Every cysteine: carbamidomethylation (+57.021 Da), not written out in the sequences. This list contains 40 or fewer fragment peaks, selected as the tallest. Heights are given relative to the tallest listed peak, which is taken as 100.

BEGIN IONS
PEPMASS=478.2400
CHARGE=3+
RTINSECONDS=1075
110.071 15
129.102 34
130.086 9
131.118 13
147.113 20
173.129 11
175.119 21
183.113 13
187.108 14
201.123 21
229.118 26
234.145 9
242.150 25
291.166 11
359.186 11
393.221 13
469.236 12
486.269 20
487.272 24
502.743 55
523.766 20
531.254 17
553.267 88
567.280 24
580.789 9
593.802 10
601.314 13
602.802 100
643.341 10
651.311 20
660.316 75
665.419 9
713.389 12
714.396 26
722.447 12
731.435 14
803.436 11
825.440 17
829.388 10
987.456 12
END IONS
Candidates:
* LDVTGTEEQRER, 99%
Mods: none
Molecular formula: C57H97N19O24
Error: +1.9 ppm
Backbone bonds with an ion: 6 of 11
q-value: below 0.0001
Organism: Toxoplasma gondii
Measured neutral mass: 1431.698 Da
Order not fixed by the main ion series: G5-E7, E8-E11
Fragment ions: 602.80 [y10(2+)]; 553.27 [y9(2+)]; 660.32 [y11(2+)]; 502.74 [y8(2+)]; 229.12 [b2]; 175.12 [y1]; 201.12 [a2]; 651.31 [y11-H2O(2+)]; 987.46 [y8-NH3]; 359.19 [y5(2+)]; 593.80 [y10-H2O(2+)]; 829.39 [y6-NH3]

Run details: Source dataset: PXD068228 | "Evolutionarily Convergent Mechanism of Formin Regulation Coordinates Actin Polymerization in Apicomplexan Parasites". Sampled organism(s): Toxoplasma gondii ME49. The sample: strain: ME49; extract: in-gel tryptic digest. Proteins were cut into peptides with trypsin. Recorded on Orbitrap Eclipse.